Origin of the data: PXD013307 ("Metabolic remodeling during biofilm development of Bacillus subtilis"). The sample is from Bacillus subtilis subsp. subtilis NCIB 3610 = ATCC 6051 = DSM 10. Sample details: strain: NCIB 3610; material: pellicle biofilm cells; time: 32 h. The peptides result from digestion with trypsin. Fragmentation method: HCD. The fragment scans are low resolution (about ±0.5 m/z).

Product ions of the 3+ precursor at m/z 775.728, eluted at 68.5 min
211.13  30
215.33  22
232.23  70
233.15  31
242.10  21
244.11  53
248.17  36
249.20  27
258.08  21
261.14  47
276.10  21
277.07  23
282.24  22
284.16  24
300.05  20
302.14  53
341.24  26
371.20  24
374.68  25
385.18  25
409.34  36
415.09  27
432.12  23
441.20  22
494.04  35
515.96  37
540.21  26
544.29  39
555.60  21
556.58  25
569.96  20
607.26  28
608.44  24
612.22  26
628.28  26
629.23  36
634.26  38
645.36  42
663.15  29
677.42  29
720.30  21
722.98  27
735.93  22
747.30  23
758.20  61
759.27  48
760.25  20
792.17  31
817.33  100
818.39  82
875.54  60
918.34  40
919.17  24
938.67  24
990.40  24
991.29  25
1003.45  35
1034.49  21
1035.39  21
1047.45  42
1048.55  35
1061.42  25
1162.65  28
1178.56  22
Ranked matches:
- QFPLAAYQDLMETPLIFDGR (confidence 0.99)
Mods: none | Elemental formula: C107H161N25O31S | Monoisotopic mass: 2324.1511 Da | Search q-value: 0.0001 | Precursor neutral mass: 2324.162 Da
Peak assignments:
211.13  30 unknown
215.33  22 unknown
232.23  70 y2
233.15  31 unknown
242.10  21 unknown
244.11  53 unknown
248.17  36 a2
249.20  27 unknown
258.08  21 b2-H2O
261.14  47 unknown
276.10  21 b2
277.07  23 unknown
282.24  22 unknown
284.16  24 unknown
300.05  20 unknown
302.14  53 unknown
341.24  26 unknown
371.20  24 unknown
374.68  25 unknown
385.18  25 unknown
409.34  36 y7++
415.09  27 unknown
432.12  23 unknown
441.20  22 unknown
494.04  35 y4
515.96  37 unknown
540.21  26 b5-NH3
544.29  39 unknown
555.60  21 unknown
556.58  25 unknown
569.96  20 unknown
607.26  28 y5
608.44  24 unknown
612.22  26 unknown
628.28  26 b6
629.23  36 unknown
634.26  38 unknown
645.36  42 unknown
663.15  29 unknown
677.42  29 unknown
720.30  21 y6
722.98  27 unknown
735.93  22 unknown
747.30  23 unknown
758.20  61 unknown
759.27  48 unknown
760.25  20 unknown
792.17  31 unknown
817.33  100 y7
818.39  82 unknown
875.54  60 unknown
918.34  40 y8
919.17  24 y8 isotope
938.67  24 unknown
990.40  24 b17++
991.29  25 unknown
1003.45  35 unknown
1034.49  21 b9
1035.39  21 unknown
1047.45  42 y9
1048.55  35 y9 isotope
1061.42  25 unknown
1162.65  28 unknown
1178.56  22 y10